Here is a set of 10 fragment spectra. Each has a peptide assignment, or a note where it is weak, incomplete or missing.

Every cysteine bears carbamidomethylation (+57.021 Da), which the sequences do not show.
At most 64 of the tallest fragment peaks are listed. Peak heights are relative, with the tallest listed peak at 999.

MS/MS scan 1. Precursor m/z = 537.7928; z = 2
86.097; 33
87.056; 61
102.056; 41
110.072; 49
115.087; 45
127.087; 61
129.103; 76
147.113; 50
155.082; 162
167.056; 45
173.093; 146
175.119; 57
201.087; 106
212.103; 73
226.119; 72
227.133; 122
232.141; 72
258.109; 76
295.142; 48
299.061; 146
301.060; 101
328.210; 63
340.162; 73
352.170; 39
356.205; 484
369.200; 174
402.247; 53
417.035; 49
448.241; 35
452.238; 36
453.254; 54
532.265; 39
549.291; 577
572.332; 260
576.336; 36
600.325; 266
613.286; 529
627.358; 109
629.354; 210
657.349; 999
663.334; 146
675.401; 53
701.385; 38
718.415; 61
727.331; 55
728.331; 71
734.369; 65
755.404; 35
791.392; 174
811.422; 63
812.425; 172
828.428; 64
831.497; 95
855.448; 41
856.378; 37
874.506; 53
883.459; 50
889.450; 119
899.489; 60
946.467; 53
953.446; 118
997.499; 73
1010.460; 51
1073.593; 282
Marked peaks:
  147.113 y1 +K
  448.241 y4 +ATE
  718.415 y6 +VK[Carbamyl]
  874.506 y8 +GV
  201.087 b2 +AE
  258.109 b3 +G
  129.103 y1-H2O
  701.385 y6-NH3
  173.093 a2
  102.056 imm E
Rank 1: AEGVVK[Carbamyl]ATEK
Confidence: unlikely, 35%
Not ruled out: none in contention

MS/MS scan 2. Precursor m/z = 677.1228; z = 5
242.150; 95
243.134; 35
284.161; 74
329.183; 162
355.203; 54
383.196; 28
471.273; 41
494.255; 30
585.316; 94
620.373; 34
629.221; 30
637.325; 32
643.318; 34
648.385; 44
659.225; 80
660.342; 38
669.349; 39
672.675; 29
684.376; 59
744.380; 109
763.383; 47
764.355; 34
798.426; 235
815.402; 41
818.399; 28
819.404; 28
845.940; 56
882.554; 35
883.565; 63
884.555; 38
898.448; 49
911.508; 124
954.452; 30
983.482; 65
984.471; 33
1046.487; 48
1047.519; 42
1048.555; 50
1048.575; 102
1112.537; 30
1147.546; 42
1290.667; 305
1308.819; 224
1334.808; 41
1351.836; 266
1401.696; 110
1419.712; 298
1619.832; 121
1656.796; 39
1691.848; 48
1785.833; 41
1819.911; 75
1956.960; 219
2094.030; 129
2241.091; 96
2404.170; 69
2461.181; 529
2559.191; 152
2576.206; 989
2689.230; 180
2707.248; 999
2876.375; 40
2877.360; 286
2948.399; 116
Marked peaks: no ion series assigned
Rank 1: not identified

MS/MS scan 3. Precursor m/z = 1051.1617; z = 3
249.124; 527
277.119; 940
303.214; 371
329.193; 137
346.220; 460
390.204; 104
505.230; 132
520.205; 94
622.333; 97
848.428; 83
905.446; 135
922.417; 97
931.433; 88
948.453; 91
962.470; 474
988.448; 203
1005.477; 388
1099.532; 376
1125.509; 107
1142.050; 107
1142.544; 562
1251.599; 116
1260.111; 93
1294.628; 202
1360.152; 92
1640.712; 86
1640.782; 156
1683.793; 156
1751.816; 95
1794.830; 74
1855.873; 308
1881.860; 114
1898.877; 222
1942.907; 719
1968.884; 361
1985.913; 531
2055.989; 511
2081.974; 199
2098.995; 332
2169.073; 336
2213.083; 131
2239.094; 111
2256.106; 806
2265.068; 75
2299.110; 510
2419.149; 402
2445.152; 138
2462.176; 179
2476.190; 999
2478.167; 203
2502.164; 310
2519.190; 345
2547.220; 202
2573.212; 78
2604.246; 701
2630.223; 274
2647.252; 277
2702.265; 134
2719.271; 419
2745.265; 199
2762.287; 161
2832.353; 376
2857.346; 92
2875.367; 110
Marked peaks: no ion series assigned
Rank 1: no confident match

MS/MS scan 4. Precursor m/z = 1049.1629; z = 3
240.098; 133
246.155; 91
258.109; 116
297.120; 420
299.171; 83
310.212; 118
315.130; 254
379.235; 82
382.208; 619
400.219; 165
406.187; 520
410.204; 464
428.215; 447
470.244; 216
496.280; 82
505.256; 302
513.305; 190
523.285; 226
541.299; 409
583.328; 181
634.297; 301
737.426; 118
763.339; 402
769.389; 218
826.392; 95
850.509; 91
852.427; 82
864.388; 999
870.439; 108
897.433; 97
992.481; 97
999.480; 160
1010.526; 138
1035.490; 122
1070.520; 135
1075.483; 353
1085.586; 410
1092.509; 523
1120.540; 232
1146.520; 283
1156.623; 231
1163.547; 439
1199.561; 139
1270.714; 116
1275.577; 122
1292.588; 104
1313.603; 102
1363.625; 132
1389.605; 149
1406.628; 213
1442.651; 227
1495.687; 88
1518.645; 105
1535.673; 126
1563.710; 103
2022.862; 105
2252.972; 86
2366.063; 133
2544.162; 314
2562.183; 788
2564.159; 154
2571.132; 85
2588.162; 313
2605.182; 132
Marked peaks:
  246.155 y2 +AR
  406.187 y3 +C
  505.256 y4 +V
  634.297 y5 +E
  763.339 y6 +E
  864.388 y7 +T
  1035.490 y8 +K[Carbamyl]
  1092.509 y9 +G
  1163.547 y10 +A
  1292.588 y11 +E
  1406.628 y12 +N
  1535.673 y13 +E
  2022.862 y18
  2605.182 y23
  258.109 b2 +EQ
  315.130 b3 +G
  428.215 b4 +L
  541.299 b5 +I
  737.426 b7 +PV
  850.509 b8 +L
  1010.526 b9 +C
  1075.483 y9-NH3
  1146.520 y10-NH3
  1389.605 y12-NH3
  1518.645 y13-NH3
  2588.162 y23-NH3
  240.098 b2-H2O
  297.120 b3-H2O
  410.204 b4-H2O
  523.285 b5-H2O
  400.219 a4
  513.305 a5
  299.171 int(QGL)
  310.212 int(IPV)
  470.244 int(PVLC)
  583.328 int(PVLCI)
Rank 1: EQGLIPVLCIGETEAENEAGK[Carbamyl]TEEVCAR
Confidence: probable, 90%
Not ruled out: none in contention

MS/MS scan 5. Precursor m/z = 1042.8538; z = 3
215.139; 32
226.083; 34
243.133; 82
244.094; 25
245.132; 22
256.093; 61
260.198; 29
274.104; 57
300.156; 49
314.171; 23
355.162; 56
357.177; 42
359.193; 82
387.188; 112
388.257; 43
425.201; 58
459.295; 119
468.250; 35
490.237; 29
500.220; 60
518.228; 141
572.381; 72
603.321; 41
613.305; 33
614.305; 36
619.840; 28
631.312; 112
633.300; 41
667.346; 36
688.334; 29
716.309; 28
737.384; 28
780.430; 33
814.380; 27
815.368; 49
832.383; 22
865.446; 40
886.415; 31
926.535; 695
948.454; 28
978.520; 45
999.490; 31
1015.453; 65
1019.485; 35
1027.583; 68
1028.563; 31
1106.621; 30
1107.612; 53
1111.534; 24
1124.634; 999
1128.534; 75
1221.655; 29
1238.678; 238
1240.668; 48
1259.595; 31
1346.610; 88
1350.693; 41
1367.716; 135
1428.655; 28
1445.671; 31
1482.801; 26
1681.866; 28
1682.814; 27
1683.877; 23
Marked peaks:
  260.198 y2 +IK
  388.257 y3 +Q
  459.295 y4 +A
  572.381 y5 +I
  926.535 y8 +PEQ
  1027.583 y9 +T
  1124.634 y10 +P
  1238.678 y11 +N
  619.840 y11++
  1367.716 y12 +E
  274.104 b3 +GTD
  387.188 b4 +I
  518.228 b5 +M
  631.312 b6 +L
  688.334 b7 +G
  832.383 b9 +GS
  1346.610 b13
  1445.671 b14 +V
  1106.621 y10-H2O
  1107.612 y10-NH3
  1221.655 y11-NH3
  1350.693 y12-NH3
  256.093 b3-H2O
  500.220 b5-H2O
  613.305 b6-H2O
  814.380 b9-H2O
  1428.655 b14-NH3
  359.193 a4
  490.237 a5
  603.321 a6
  215.139 int(EL-CO)
  226.083 int(EN-H2O)
  243.133 int(EL)
  244.094 int(EN)
  245.132 int(IM)
  300.156 int(AEV)
  314.171 int(AEL)
  355.162 int(PEQ)
  357.177 int(LEN)
  425.201 int(PTPE)
  667.346 int(PEQIAQ)
  614.305 b6-H2O 13C
Rank 1: GTDIMLGGSWQAEVAELENPTPEQIAQIK with an M+1 precursor
Confidence: confident, 99%
Not ruled out: none in contention

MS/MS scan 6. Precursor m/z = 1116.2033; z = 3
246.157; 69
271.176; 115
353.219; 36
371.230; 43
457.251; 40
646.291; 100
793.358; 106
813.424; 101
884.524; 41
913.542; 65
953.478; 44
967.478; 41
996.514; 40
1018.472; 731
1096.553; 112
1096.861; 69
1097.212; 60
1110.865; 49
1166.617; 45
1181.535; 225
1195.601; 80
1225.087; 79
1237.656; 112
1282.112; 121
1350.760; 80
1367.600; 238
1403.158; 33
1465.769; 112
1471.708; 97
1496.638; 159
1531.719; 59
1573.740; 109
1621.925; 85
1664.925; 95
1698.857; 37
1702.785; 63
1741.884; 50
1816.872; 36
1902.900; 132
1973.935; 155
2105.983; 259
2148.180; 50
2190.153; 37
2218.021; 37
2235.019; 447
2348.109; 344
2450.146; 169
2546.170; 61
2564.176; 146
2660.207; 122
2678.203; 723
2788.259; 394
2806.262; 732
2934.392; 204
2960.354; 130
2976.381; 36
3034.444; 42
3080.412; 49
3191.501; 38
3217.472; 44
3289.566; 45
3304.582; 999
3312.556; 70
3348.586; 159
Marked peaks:
  457.251 y4
  813.424 y7 +LNE
  1573.740 y13
  1702.785 y14 +E
  1902.900 y16 +SL
  1973.935 y17 +A
  1403.158 y24++
  2976.381 y25 +K[Carbamyl]
  371.230 b4
  2660.207 y23-NH3
  2788.259 y24-NH3
  353.219 b4-H2O
Rank 1: IGVTK[Carbamyl]QDNTIEMASLESCIREDLNENAPR
Confidence: possible, 40%
Not ruled out: none in contention

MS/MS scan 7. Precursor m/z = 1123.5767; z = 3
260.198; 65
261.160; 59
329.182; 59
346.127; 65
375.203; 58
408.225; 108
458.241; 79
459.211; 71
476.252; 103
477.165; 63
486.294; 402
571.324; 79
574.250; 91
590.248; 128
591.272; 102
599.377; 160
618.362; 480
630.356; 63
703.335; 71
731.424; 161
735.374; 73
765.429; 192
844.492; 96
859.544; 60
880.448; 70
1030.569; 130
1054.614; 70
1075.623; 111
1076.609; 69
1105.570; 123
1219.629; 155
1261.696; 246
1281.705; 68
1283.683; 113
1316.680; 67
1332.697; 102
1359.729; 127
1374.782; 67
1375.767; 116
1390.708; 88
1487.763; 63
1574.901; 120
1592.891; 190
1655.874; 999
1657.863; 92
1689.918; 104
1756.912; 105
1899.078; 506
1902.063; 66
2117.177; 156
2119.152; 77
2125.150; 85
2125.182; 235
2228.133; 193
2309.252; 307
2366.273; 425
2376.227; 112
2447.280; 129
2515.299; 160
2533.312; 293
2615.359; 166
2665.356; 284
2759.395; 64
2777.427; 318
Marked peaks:
  260.198 y2 +LK
  486.294 y4 +PE
  599.377 y5 +L
  1054.614 y10
  1283.683 y12 +ND
  1592.891 y15 +PLV
  2533.312 y25
  1332.697 y26++ +M
  2777.427 y27 +L
  459.211 b4
  590.248 b5 +M
  703.335 b6 +L
  1574.901 y15-H2O
  2515.299 y25-H2O
  346.127 int(TDE)
  477.165 int(TDEM)
Rank 1: ITDEMLMSASETLAGHSPLVNDGEGLVLPELK with an M+2 precursor
Confidence: probable, 90%
Not ruled out: none in contention

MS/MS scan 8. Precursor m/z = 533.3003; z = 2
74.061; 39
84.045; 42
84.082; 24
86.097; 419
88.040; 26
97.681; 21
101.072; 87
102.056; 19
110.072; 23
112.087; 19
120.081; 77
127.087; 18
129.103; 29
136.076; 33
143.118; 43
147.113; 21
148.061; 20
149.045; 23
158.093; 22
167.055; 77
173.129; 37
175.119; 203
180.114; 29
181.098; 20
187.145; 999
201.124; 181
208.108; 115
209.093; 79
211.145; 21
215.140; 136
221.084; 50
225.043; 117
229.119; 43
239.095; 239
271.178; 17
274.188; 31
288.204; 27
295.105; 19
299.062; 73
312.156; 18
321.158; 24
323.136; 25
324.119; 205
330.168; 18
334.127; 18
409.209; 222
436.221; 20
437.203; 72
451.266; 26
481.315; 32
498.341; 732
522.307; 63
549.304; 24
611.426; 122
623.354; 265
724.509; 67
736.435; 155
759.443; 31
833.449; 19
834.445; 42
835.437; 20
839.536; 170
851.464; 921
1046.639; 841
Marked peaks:
  175.119 y1 +R
  451.266 y3 +LY
  522.307 y4 +A
  623.354 y5 +T
  736.435 y6 +L
  851.464 y7 +N[Deamidated]
  215.140 b2 +TL
  330.168 b3 +N[Deamidated]
  158.093 y1-NH3
  321.158 y2-NH3
  833.449 y7-H2O
  834.445 y7-NH3
  312.156 b3-H2O
  74.061 a1
  187.145 a2
  201.124 int(LN[Deamidated]-CO)
  229.119 int(LN[Deamidated])
  86.097 imm L/I
  112.087 imm R-NH3
  136.076 imm Y
Rank 1: TLN[Deamidated]LTALYR
Confidence: confident, 99%
Not ruled out: none in contention

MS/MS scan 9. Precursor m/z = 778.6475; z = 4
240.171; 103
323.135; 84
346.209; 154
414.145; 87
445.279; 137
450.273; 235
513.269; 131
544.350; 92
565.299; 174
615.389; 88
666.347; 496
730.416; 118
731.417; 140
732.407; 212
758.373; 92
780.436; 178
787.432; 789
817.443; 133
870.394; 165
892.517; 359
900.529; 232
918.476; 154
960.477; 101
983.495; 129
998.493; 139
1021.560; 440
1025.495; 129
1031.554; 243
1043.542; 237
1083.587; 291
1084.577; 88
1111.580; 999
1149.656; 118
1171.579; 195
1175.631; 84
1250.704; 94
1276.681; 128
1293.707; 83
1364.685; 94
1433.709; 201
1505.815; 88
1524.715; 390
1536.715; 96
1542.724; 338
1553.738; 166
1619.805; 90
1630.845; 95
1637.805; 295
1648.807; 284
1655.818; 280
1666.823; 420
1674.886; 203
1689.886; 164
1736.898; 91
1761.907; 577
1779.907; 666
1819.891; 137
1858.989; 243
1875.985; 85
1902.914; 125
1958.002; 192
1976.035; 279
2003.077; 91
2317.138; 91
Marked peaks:
  450.273 y4
  565.299 y5 +D
  666.347 y6 +T
  892.517 y8 +LI
  1021.560 y9 +E
  1293.707 y11 +TK[Carbamyl]
  998.493 b10
  1111.580 b11 +I
  1542.724 b15
  1655.818 b16 +I
  960.477 b18++ +YT
  1433.709 b26++
  1175.631 y10-NH3
  1276.681 y11-NH3
  1171.579 y21-NH3++
  1524.715 b15-H2O
  1637.805 b16-H2O
  1902.914 b18-NH3
  1083.587 a11
Rank 1: KISVMGHGMGIPSCSIYTK[Carbamyl]ELITDFGVK
Confidence: possible, 40%
Not ruled out: none in contention

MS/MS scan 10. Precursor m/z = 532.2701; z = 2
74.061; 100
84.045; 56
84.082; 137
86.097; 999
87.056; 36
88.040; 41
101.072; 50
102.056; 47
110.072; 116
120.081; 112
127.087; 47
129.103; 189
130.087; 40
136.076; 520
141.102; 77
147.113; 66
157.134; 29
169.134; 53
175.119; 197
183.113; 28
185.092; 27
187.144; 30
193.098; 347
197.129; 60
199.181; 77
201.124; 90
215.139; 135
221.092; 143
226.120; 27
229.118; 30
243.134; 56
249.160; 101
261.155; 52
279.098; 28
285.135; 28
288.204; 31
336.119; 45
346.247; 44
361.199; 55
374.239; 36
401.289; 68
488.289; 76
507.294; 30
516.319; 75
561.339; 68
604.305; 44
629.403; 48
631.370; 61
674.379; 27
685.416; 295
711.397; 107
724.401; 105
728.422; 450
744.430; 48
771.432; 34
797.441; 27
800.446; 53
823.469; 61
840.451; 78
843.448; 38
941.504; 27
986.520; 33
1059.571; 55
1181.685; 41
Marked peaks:
  175.119 y1 +R
  361.199 y2 +W
  631.370 y4 +VK[Carbamyl]
  728.422 y5 +P
  843.448 y6 +D
  221.092 b2 +GY
  336.119 b3 +D
  711.397 y5-NH3
  193.098 a2
  88.040 imm D
  136.076 imm Y
Rank 1: GYDPVK[Carbamyl]WR
Confidence: probable, 90%
Not ruled out: none in contention

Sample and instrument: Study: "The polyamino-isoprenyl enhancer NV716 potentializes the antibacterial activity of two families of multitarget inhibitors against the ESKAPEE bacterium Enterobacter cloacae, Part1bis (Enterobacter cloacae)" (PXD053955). The material is from Enterobacter cloacae. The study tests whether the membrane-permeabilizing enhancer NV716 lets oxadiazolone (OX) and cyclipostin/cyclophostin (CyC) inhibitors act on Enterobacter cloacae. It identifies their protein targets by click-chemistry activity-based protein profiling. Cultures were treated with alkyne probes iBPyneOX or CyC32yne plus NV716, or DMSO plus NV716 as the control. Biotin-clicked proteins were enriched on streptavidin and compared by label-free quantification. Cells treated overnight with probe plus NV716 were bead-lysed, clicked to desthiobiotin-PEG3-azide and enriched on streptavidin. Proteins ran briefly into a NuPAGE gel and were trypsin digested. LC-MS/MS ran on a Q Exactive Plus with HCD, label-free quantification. The digestion used trypsin. Run on Q Exactive Plus. Fragment m/z values are singly charged equivalents where a charge could be assigned, and as recorded otherwise.